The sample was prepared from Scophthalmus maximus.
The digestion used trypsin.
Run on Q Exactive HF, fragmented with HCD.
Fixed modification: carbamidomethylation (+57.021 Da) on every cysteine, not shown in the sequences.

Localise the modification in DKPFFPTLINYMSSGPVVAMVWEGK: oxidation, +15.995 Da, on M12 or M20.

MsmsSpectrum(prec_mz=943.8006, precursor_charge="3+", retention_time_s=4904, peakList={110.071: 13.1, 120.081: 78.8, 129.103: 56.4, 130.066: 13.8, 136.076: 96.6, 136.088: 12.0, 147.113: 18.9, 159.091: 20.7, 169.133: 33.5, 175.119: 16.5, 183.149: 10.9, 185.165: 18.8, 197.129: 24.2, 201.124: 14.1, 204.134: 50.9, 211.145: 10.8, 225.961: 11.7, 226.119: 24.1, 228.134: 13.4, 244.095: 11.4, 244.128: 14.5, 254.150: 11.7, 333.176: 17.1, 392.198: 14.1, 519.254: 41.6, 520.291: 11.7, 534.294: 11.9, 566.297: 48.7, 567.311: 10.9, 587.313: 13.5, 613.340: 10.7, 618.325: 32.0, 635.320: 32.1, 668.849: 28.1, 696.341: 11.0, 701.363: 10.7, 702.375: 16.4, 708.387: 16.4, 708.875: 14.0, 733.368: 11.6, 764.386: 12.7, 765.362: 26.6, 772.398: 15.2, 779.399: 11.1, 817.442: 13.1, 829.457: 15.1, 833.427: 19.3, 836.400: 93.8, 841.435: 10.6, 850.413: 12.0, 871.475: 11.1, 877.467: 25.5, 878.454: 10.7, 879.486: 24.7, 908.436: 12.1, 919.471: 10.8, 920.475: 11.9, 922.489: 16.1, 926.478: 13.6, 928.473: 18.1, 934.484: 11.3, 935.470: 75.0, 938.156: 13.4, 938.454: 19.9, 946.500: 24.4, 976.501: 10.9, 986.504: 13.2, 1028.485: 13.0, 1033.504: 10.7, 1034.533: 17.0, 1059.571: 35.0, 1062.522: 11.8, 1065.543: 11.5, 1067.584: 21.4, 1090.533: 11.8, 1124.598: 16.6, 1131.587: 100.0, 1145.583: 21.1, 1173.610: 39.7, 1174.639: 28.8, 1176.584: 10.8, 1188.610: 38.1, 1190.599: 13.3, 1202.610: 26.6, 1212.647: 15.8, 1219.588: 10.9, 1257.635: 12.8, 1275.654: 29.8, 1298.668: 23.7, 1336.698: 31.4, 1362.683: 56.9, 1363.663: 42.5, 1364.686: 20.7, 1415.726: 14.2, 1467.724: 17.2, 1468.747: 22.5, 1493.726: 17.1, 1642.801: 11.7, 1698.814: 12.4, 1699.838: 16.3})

There is a fit between y7 at 836.400, y8 at 935.470 and y10 at 1131.587 and M20, and none between y7 at 836.400, y8 at 935.470 and y10 at 1131.587 and M12. The modification is located at M20, i.e. DKPFFPTLINYMSSGPVVAM(ox)VWEGK.

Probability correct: 0.99
Peak annotations:
- 147.113: y1 +K
- 204.134: y2 +G
- 333.176: y3 +E
- 519.254: y4 +W
- 618.325: y5 +V
- 765.362: y6 +M(ox)
- 836.400: y7 +A
- 935.470: y8 +V
- 1034.533: y9 +V
- 1131.587: y10 +P
- 566.297: y10++
- 1188.610: y11 +G
- 1275.654: y12 +S
- 1362.683: y13 +S
- 1493.726: y14 +M
- 244.128: b2 +DK
- 635.320: b5 +PFF
- 833.427: b7 +PT
- 946.500: b8 +L
- 1059.571: b9 +I
- 1173.610: b10 +N
- 587.313: b10++
- 1336.698: b11 +Y
- 668.849: b11++
- 1467.724: b12 +M
- 1698.814: b15 +SSG
- 129.103: y1-H2O
- 701.363: y6-CH4SO
- 772.398: y7-CH4SO
- 1067.584: y10-CH4SO
- 534.294: y10-CH4SO++
- 1257.635: y12-H2O
- 1298.668: y13-CH4SO
- 226.119: b2-H2O
- 169.133: int. PV-CO
- 197.129: int. PV
- 228.134: int. IN
- 254.150: int. GPV
- 392.198: int. PFF
- 520.291: int. KPFF
- 613.340: int. PVVAM(ox)V
- 120.081: imm F
- 136.076: imm Y
- 159.091: imm W